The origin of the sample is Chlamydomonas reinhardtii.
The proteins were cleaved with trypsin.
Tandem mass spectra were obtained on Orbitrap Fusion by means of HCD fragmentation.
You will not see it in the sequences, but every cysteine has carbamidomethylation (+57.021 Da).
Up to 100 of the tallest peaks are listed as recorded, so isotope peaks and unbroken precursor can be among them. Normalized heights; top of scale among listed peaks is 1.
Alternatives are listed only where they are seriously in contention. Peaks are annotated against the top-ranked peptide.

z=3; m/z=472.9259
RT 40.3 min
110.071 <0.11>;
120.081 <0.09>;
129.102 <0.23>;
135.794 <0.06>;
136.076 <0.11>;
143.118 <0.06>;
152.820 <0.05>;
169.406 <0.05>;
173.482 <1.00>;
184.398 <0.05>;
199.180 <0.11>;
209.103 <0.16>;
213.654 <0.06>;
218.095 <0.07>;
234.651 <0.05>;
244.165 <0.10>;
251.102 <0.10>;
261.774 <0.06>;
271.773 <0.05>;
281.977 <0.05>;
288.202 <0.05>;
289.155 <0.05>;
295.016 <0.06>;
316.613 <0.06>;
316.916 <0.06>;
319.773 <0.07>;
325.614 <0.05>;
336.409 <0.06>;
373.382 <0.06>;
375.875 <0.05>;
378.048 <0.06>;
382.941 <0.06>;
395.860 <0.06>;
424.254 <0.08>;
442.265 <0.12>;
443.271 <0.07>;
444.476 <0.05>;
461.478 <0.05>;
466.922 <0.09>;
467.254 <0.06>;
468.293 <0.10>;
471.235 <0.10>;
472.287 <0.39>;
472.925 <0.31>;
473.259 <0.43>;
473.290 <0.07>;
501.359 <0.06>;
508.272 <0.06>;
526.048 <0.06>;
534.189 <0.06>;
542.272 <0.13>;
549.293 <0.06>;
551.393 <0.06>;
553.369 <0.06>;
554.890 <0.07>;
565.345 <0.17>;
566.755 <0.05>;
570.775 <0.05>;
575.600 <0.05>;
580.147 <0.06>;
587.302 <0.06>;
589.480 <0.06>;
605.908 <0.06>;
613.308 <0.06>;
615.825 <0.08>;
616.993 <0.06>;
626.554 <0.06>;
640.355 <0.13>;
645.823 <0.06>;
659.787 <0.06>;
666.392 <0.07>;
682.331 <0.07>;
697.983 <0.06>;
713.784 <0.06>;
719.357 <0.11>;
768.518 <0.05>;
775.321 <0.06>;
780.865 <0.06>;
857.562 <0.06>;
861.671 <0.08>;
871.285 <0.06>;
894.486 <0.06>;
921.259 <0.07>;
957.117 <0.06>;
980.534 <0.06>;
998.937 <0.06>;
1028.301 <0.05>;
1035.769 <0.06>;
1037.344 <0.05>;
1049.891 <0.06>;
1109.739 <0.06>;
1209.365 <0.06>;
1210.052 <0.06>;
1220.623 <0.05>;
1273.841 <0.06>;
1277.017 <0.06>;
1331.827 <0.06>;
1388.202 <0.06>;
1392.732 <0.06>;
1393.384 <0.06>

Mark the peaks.
ion	m/z
y2 +PK	244.165
y4 +PT	442.265
y12^2	640.355
b2 +HA	209.103
b4 +VY	471.235
b5 +A	542.272
b6 +A	613.308
b11^2	587.302
y1-H2O	129.102
y4-H2O	424.254
b7-H2O	682.331
precursor-H2O^3	466.922
precursor^3	472.925
immonium H	110.071
immonium F	120.081
immonium Y	136.076
y4 isotope	443.271
precursor-H2O^3 isotope	467.254
precursor^3 isotope	473.259

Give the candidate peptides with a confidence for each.
HAVYAASFKPTPK - confident, 99%

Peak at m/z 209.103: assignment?
The peak at m/z 209.103 comes from b2, that is, the first 2 residues (HA), charge 1+.

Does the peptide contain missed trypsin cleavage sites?
Zero missed sites.